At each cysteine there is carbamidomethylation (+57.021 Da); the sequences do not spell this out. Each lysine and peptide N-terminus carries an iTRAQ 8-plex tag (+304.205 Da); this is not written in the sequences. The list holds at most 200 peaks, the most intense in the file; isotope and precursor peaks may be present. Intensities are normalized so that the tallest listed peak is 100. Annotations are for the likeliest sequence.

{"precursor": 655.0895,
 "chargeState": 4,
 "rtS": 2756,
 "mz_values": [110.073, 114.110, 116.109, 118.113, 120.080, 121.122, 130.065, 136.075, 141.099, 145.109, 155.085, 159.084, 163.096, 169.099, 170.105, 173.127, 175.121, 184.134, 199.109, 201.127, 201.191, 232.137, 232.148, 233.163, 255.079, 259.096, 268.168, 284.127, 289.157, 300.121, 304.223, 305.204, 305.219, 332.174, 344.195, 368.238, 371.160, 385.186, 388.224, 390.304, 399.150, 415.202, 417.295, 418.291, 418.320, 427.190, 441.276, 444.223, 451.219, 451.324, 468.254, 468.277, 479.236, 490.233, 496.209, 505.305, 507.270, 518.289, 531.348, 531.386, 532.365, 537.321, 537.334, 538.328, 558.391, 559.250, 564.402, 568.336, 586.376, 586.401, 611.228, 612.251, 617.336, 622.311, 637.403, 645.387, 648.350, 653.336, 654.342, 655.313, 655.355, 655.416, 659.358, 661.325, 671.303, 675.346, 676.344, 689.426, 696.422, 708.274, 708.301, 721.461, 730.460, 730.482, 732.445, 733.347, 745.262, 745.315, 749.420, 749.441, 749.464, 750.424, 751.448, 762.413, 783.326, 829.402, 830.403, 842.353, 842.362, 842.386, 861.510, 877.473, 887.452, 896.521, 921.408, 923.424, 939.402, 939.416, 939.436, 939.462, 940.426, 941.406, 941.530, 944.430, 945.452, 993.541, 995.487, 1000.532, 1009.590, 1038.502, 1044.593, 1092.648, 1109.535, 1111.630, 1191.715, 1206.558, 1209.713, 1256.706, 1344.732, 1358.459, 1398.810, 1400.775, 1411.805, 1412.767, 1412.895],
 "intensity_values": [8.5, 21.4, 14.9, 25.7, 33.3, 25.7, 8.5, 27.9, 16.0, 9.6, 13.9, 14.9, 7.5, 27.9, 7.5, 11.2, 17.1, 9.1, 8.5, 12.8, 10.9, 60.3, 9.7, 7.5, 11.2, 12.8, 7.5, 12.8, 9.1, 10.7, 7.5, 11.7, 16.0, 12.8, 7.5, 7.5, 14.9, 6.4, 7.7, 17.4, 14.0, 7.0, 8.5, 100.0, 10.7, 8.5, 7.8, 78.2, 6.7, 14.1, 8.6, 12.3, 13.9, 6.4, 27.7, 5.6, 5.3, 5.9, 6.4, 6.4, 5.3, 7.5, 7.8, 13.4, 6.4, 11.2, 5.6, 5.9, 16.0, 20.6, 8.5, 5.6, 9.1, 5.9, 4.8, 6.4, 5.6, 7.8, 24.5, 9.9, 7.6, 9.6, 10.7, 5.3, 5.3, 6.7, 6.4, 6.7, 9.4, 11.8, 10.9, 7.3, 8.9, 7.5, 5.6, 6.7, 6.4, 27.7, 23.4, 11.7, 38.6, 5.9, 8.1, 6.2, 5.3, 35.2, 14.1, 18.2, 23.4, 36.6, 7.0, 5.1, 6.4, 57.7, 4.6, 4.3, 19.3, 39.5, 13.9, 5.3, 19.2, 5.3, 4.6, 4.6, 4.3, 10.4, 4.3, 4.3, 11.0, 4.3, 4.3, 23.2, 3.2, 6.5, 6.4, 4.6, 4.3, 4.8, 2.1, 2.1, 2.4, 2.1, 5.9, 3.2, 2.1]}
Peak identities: {"114.11": "tag reporter", "116.11": "tag reporter", "118.11": "tag reporter", "121.12": "tag reporter", "136.08": "immonium Y", "175.12": "y1", "232.14": "y2", "300.12": "int(SDP)", "390.30": "a1", "399.15": "int(PGED)", "418.29": "b1", "427.19": "y4-NH3", "444.22": "y4", "558.39": "a3", "559.25": "y5", "586.38": "b3", "611.23": "int(PGEDPD)", "745.32": "y7", "749.44": "b4", "842.36": "y8", "896.52": "b5", "921.41": "y9-H2O", "939.42": "y9", "940.43": "y9 isotope", "1009.59": "b6", "1038.50": "y10", "1092.65": "b7-H2O", "1109.54": "y11", "1191.72": "b8-H2O", "1206.56": "y12", "1209.71": "b8", "1411.81": "b10"}
Likeliest peptide: IPAYFITVSDPAVPPGEDPDGR (very strong, 99%)
Elemental formula: C112[13C]7H181N28[15N]O37
Theoretical neutral mass: 2616.3378 Da
Precursor error: -3.4 ppm
Cleavages seen: 16 of 21
Protein: Valine--tRNA ligase (VARS1, A0ABI7Y7N7)
Protein positions: 732-753
Neutral mass: 2616.329 Da

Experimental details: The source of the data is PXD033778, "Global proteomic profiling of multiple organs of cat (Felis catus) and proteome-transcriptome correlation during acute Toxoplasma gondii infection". Sample: Felis catus. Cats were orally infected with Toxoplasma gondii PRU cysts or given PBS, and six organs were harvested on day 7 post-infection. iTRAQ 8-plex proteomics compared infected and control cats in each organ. The sample: time: 7 days post-infection. Protease used: trypsin. Run on TripleTOF 5600.